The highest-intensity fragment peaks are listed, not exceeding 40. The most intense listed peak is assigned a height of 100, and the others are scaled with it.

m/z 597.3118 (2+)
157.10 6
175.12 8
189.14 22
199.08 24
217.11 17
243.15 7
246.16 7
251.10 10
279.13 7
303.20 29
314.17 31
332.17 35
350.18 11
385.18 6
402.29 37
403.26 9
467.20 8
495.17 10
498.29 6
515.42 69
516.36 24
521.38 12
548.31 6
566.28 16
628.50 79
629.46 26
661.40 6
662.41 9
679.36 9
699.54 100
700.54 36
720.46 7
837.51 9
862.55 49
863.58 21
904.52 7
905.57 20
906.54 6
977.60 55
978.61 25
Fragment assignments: y1 at 175.12; y2 at 246.16; y3 at 303.20; y4 at 402.29; y5 at 515.42; y6 at 628.50; y7 at 699.54; y7(2+) at 350.18; y8 at 862.55; y9 at 977.60; b2 at 217.11; b3 at 332.17; b4 at 495.17; b5 at 566.28; b6 at 679.36; y1-H2O at 157.10; y4-NH3 at 385.18; y5-NH3 at 498.29; b2-H2O at 199.08; b3-H2O at 314.17; b5-H2O at 548.31; b6-H2O at 661.40; a2 at 189.14; a4 at 467.20; y4 13C at 403.26; y5 13C at 516.36; y6 13C at 629.46; y7 13C at 700.54; y8 13C at 863.58; y9 13C at 978.61
Possible sequences:
1) DTDYALLVGAR - 99%
Modified residues: none | Monoisotopic mass: 1192.6088 Da | Mass error: +0.2 ppm | Matched intensity: 89% | Bond coverage: 9 of 10 | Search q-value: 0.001 | Precursor neutral mass: 1192.609 Da | Stretches of unproven order: D1-T2

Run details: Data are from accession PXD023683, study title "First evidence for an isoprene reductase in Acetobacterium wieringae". The sample: organism: enrichment culture (Acetobacterium wieringae and Comamonas sp.); material: cells; medium: H2/bicarbonate minimal medium; treatment: no isoprene; time: 10 days. The peptides result from digestion with trypsin. Acquisition: HCD on Orbitrap Fusion Lumos. Fragments were measured at unit resolution, so match them within 0.5 m/z.